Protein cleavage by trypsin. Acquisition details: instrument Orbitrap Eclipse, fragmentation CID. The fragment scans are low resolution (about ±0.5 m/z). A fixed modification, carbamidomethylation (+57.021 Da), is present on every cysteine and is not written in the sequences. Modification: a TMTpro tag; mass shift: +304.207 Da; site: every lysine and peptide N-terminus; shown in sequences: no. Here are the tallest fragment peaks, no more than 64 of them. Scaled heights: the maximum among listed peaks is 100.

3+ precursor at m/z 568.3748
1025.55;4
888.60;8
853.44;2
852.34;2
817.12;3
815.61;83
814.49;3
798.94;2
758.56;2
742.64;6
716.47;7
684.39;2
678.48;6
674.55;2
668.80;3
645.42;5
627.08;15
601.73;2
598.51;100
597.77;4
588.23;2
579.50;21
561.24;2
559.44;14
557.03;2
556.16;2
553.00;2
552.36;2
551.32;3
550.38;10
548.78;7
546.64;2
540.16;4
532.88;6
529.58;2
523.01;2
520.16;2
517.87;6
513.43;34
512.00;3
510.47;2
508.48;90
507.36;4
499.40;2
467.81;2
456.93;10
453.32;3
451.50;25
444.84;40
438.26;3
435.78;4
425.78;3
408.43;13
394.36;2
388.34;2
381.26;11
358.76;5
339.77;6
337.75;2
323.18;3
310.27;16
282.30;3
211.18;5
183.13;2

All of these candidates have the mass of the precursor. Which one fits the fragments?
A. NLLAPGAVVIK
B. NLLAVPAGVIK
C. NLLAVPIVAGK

NLLAVPIVAGK, option C.

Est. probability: 0.99
Assigned peaks:
* 339.77 = y(4)²⁺
* 408.43 = b(5)²⁺
* 444.84 = y(6)²⁺
* 451.50 = y(1)
* 456.93 = b(6)²⁺
* 508.48 = y(2)
* 513.43 = b(7)²⁺
* 579.50 = y(3)
* 598.51 = b(9)²⁺
* 627.08 = b(10)²⁺
* 645.42 = b(3)
* 678.48 = y(4)
* 716.47 = b(4)
* 815.61 = b(5)
* 888.60 = y(6)